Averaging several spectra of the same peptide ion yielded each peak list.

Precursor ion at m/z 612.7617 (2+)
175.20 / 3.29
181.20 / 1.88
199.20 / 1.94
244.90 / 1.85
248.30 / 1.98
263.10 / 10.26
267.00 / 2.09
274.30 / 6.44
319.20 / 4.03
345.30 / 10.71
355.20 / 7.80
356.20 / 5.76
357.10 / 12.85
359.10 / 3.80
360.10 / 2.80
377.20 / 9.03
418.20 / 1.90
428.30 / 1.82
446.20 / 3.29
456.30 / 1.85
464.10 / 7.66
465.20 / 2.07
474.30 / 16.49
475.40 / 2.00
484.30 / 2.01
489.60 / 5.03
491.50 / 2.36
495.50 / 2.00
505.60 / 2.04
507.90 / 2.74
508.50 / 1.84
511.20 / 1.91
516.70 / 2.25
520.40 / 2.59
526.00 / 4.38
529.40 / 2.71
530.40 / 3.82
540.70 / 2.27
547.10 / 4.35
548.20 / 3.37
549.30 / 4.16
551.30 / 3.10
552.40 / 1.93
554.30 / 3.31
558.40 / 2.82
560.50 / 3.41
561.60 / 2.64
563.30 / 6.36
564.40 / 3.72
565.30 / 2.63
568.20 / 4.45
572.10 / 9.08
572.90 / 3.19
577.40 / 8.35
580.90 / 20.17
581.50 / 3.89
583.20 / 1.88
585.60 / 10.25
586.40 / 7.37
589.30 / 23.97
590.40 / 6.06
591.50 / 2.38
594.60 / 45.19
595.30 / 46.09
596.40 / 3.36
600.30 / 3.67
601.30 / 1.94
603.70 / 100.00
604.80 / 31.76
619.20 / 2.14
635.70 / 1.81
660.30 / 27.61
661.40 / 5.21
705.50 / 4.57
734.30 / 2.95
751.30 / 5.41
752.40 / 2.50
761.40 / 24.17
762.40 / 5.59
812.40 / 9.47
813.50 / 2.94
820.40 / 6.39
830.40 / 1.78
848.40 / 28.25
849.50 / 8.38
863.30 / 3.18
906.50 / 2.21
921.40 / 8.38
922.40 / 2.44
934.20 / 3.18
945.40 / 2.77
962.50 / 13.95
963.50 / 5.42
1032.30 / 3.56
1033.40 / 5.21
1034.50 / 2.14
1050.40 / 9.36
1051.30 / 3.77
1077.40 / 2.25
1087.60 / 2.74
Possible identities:
- M[+15.9949]DNSTADEAVR	0.99
Modifications: oxidation on M1 | Share of listed intensity explained: 49% | Cleavages seen: 9 of 10 | Order not shown by the fragments: M1-D2
Explained peaks: 175.20 = y1 | 263.10 = b2 | 274.30 = y2 | 345.30 = y3 | 359.10 = b3-H2O | 377.20 = b3 | 446.20 = b4-H2O | 464.10 = b4 | 465.20 = b4 isotope | 474.30 = y4 | 475.40 = y4 isotope | 589.30 = y5 | 590.40 = y5 isotope | 603.70 = p-H2O++ | 619.20 = b6-NH3 | 660.30 = y6 | 661.40 = y6 isotope | 734.30 = b7-NH3 | 751.30 = b7 | 752.40 = b7 isotope | 761.40 = y7 | 762.40 = y7 isotope | 830.40 = y8-H2O | 848.40 = y8 | 849.50 = y8 isotope | 863.30 = b8-NH3 | 945.40 = y9-NH3 | 962.50 = y9 | 963.50 = y9 isotope | 1033.40 = b10-NH3 | 1034.50 = b10-NH3 isotope | 1050.40 = b10 | 1051.30 = b10 isotope

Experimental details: Sample origin: Schizosaccharomyces pombe. MS/MS fragmentation: CID. Fragment tolerance: 0.5 m/z.